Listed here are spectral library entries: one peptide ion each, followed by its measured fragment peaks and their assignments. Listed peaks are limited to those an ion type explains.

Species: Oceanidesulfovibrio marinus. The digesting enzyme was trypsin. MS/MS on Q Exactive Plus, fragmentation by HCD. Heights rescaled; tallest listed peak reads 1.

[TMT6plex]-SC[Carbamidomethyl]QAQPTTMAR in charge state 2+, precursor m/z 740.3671
<peaks>
m/z 804.387, intensità 1.00 = b5;
m/z 175.119, intensità 0.71 = y1;
m/z 230.170, intensità 0.62 = intact tag;
m/z 731.857, intensità 0.48 = precursor-NH3^2+;
m/z 731.360, intensità 0.46 = precursor-H2O^2+;
m/z 605.290, intensità 0.25 = b3;
m/z 317.201, intensità 0.24 = b1;
m/z 875.440, intensità 0.23 = y8;
m/z 229.129, intensità 0.17 = y2-NH3;
m/z 1163.530, intensità 0.15 = y10;
m/z 477.232, intensità 0.14 = b2;
m/z 1003.495, intensità 0.13 = y9;
m/z 776.390, intensità 0.10 = a5;
m/z 246.156, intensità 0.09 = y2;
m/z 1103.535, intensità 0.08 = b8;
m/z 1234.583, intensità 0.08 = b9;
m/z 360.169, intensità 0.07 = y3-NH3;
m/z 461.214, intensità 0.07 = y4-NH3;
m/z 289.207, intensità 0.07 = a1;
m/z 449.238, intensità 0.07 = a2;
m/z 1002.485, intensità 0.07 = b7;
m/z 478.243, intensità 0.06 = y4;
m/z 158.092, intensità 0.06 = y1-NH3;
m/z 377.195, intensità 0.06 = y3;
m/z 112.087, intensità 0.06 = imm. R-NH3;
m/z 1085.525, intensità 0.05 = b8-H2O
</peaks>
Match confidence: 0.99